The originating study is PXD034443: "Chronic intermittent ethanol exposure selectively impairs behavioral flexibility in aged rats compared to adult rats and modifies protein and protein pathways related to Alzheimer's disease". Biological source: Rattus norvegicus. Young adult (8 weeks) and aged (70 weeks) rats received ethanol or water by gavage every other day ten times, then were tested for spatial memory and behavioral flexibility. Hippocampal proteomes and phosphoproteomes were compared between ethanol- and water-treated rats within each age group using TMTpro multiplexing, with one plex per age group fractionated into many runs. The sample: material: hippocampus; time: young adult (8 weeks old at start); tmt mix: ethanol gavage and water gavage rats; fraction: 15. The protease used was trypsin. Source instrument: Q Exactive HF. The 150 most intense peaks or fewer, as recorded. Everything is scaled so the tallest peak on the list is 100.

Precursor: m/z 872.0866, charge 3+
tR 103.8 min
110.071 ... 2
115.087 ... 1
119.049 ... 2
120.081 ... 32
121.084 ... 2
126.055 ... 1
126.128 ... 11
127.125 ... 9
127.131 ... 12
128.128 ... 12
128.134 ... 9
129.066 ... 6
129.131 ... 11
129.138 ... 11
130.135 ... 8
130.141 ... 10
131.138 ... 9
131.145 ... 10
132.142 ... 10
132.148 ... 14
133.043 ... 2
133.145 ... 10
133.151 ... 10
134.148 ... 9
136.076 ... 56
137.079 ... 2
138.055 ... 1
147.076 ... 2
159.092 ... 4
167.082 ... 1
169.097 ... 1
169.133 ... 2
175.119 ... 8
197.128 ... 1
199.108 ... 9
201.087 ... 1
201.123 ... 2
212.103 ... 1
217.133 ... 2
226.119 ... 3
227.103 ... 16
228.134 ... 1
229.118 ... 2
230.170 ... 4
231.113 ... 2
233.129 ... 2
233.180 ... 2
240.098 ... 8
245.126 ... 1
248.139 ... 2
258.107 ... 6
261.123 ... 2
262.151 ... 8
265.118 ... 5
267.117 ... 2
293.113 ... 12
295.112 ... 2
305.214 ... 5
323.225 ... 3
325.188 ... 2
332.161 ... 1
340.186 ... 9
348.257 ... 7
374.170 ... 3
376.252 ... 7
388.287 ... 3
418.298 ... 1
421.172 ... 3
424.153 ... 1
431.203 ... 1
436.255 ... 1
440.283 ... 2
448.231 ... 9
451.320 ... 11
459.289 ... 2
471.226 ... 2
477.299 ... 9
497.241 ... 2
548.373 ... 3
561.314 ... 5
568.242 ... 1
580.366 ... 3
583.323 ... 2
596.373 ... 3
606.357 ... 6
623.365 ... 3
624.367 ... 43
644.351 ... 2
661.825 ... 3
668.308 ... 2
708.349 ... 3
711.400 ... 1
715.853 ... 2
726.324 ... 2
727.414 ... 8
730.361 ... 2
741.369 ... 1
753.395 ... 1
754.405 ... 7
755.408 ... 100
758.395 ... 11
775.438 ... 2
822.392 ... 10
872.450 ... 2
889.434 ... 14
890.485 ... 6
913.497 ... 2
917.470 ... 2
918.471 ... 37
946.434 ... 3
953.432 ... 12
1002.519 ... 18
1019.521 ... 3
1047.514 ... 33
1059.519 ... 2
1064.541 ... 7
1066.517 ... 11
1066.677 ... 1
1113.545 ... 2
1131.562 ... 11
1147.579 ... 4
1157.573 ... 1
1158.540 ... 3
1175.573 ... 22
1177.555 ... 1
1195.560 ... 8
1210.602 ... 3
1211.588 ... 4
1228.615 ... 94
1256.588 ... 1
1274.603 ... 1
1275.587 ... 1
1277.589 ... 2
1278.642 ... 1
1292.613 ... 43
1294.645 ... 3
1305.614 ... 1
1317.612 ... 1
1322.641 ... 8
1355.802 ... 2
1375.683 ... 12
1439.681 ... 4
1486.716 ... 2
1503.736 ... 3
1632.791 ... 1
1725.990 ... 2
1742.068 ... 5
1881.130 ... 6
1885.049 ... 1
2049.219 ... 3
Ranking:
#1 (+304.21)-ATFMYEQFPELMNM(+15.99)LWSR - almost certain, 99%
Mods: a TMTpro tag on the N-terminus and oxidation on M14
Calculated monoisotopic mass: 2613.2391 Da
Matched intensity: 85%
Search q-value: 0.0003
Residues whose order the peaks leave open: none
Peak identities:
m/z 120.081: immonium F
m/z 121.084: immonium F iso1
m/z 126.128: reporter
m/z 127.125: reporter
m/z 127.131: reporter
m/z 128.128: reporter
m/z 128.134: reporter
m/z 129.131: reporter
m/z 129.138: reporter
m/z 130.135: reporter
m/z 130.141: reporter
m/z 131.138: reporter
m/z 131.145: reporter
m/z 132.142: reporter
m/z 132.148: reporter
m/z 133.145: reporter
m/z 133.151: reporter
m/z 134.148: reporter
m/z 136.076: immonium Y
m/z 137.079: immonium Y iso1
m/z 159.092: immonium W
m/z 175.119: y(1)
m/z 199.108: PE-CO internal
m/z 227.103: PE internal
m/z 240.098: EQ-H2O internal
m/z 245.126: y(2)-NH3
m/z 258.107: EQ internal
m/z 262.151: y(2)
m/z 265.118: YE-CO internal
m/z 267.117: MY-CO internal
m/z 293.113: YE internal
m/z 295.112: MY internal
m/z 305.214: intact tag
m/z 340.186: PEL internal
m/z 348.257: a(1)
m/z 374.170: FPE internal
m/z 376.252: b(1)
m/z 421.172: YEQ internal
m/z 424.153: MYE internal
m/z 431.203: y(3)-NH3
m/z 448.231: y(3)
m/z 459.289: b(2)-H2O
m/z 471.226: PELM internal
m/z 477.299: b(2)
m/z 561.314: y(4)
m/z 568.242: YEQF internal
m/z 596.373: a(3)
m/z 606.357: b(3)-H2O
m/z 624.367: b(3)
m/z 644.351: y(5)-CH4SO
m/z 708.349: y(5)
m/z 727.414: a(4)
m/z 755.408: b(4)
m/z 758.395: y(6)-CH4SO
m/z 822.392: y(6)
m/z 889.434: y(7)-CH4SO
m/z 918.471: b(5)
m/z 953.432: y(7)
m/z 1002.519: y(8)-CH4SO
m/z 1019.521: a(6)
m/z 1047.514: b(6)
m/z 1066.517: y(8)
m/z 1131.562: y(9)-CH4SO
m/z 1147.579: a(7)
m/z 1158.540: b(7)-NH3
m/z 1175.573: b(7)
m/z 1177.555: y(9)-H2O
m/z 1195.560: y(9)
m/z 1228.615: y(10)-CH4SO
m/z 1274.603: y(10)-H2O
m/z 1275.587: y(10)-NH3
m/z 1292.613: y(10)
m/z 1294.645: a(8)
m/z 1305.614: b(8)-NH3
m/z 1322.641: b(8)
m/z 1375.683: y(11)-CH4SO
m/z 1439.681: y(11)
m/z 1503.736: y(12)-CH4SO
m/z 1632.791: y(13)-CH4SO